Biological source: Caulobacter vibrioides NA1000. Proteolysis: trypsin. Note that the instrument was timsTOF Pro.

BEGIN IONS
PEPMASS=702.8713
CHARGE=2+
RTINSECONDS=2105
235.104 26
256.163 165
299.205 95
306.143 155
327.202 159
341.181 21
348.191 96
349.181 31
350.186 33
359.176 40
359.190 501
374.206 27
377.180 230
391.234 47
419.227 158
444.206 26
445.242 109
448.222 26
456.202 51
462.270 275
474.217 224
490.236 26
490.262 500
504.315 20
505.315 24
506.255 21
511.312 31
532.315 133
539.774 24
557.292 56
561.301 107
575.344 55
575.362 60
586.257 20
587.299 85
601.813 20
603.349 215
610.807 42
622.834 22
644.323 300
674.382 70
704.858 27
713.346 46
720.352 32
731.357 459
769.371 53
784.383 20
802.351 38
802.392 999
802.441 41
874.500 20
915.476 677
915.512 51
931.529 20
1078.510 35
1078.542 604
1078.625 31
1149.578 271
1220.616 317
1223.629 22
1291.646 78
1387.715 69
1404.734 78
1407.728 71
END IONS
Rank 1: IAAAYIASGLDPDK
P(correct): 0.99
Modified residues: none; Monoisotopic mass: 1403.7296 Da; Precursor error: -1.1 ppm; Explained intensity: 83%; Backbone bonds with an ion: 11 of 13; From protein: Tryptophan--tRNA ligase (trpS, Q9AC05); Organism: Caulobacter vibrioides; Precursor neutral mass: 1403.728 Da; Residues whose order the peaks leave open: P12-K14
What each peak is:
* 256.16 = b3
* 299.21 = a4
* 306.14 = internal AAY
* 327.20 = b4
* 341.18 = y3-H2O
* 348.19 = internal AYI
* 359.19 = y3
* 377.18 = internal AAAY
* 419.23 = internal AAYI
* 456.20 = y4-H2O
* 462.27 = a5
* 474.22 = y4
* 490.26 = b5
* 539.77 = y10^2
* 587.30 = y5
* 601.81 = y12-H2O^2
* 603.35 = b6
* 610.81 = y12^2
* 644.32 = y6
* 674.38 = b7
* 713.35 = y7-H2O
* 731.36 = y7
* 784.38 = y8-H2O
* 802.39 = y8
* 915.48 = y9
* 931.53 = b10
* 1078.54 = y10
* 1149.58 = y11
* 1220.62 = y12
* 1291.65 = y13
* 1404.73 = p